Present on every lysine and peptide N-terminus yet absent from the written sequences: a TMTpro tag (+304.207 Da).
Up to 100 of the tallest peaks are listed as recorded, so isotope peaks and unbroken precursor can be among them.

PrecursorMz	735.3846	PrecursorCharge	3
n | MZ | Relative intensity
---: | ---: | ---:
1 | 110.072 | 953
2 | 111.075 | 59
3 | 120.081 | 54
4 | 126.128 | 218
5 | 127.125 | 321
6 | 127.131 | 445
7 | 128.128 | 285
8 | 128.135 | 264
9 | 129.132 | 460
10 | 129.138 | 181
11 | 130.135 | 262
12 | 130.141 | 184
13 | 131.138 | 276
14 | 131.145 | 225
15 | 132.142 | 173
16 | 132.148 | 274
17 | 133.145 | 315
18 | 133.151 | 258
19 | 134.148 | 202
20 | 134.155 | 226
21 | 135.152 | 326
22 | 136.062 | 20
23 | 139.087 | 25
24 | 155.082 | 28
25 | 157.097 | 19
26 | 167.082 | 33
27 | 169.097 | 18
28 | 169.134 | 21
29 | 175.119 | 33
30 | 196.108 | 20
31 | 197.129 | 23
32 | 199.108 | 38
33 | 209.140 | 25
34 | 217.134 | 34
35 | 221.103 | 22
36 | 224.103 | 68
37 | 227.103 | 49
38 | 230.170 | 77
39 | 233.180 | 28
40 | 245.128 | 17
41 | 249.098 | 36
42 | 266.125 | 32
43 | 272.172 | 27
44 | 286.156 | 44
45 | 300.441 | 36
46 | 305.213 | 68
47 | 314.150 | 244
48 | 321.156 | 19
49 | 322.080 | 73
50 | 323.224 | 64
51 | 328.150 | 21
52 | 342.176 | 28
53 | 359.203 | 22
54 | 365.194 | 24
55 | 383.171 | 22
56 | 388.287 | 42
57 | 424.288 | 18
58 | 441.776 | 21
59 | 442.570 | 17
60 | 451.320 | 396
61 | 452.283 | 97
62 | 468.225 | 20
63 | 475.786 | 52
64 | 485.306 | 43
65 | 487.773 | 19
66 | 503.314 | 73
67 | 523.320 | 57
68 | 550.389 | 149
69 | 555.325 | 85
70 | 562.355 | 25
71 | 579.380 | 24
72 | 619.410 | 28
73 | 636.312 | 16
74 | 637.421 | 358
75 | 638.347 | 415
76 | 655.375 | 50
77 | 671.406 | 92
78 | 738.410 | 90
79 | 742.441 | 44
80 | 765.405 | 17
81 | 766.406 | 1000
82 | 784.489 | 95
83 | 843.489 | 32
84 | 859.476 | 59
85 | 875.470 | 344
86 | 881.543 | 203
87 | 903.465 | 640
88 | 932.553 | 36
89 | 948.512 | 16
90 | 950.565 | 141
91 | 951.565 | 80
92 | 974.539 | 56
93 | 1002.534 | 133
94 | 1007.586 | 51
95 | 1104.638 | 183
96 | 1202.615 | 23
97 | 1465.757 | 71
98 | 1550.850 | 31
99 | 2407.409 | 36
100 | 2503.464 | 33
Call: FADQHVPGS(+79.97)PFSVK
Match confidence: 0.99
Elemental formula: C86[13C]14H153N20[15N]4O29P
Calculated mass: 2203.1324 Da
Explained intensity: 85%
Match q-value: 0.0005
Protein: Filamin-A (FLNA, P21333)
Location: 2120-2133
Observed mass: 2203.132 Da
Peak labels:
y1: 451.32
y2: 550.39
y3: 637.42
y4: 784.49
y5: 881.54
y8: 1202.62
b1: 452.28
b2: 523.32
b3: 638.35
b4: 766.41
b5: 903.47
b6: 1002.53
y3-H2O: 619.41
y6-H3PO4: 950.57
y6-H3PO4++: 475.79
y7-H3PO4: 1007.59
y8-H3PO4: 1104.64
a1: 424.29
a4: 738.41
a5: 875.47
a6: 974.54
internal PG: 155.08
internal VP-CO: 169.13
internal VP: 197.13
internal PF-CO: 217.13
internal PF: 245.13
internal QH: 266.13
internal PGS(+79.97): 322.08
internal QHV: 365.19
immonium H: 110.07
immonium F: 120.08
cleaved tag: 305.21
tag reporter: 126.13
tag reporter: 127.13
tag reporter: 127.13
tag reporter: 128.13
tag reporter: 128.14
tag reporter: 129.13
tag reporter: 129.14
tag reporter: 130.14
tag reporter: 130.14
tag reporter: 131.14
tag reporter: 131.15
tag reporter: 132.14
tag reporter: 132.15
tag reporter: 133.15
tag reporter: 133.15
tag reporter: 134.15
tag reporter: 134.16
tag reporter: 135.15
immonium H isotope: 111.08
y6-H3PO4 isotope: 951.57

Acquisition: organism=Homo sapiens. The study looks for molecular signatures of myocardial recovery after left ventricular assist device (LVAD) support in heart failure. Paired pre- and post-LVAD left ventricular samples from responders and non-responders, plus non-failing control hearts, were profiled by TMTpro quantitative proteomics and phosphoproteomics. SP3 digestion with Lys-C/trypsin, serial TiO2 then Fe-NTA phosphopeptide enrichment, TMTpro labelling, high-pH reversed-phase fractionation into 12 fractions, nanoLC C18 on Q Exactive HF-X, MS2 by HCD. Sample details: material: left ventricular myocardium. Proteins were cut into peptides with trypsin. The data come from Q Exactive HF-X. Peaks come from MaxQuant's processed lists, in which most multiply charged fragments are given as 1+.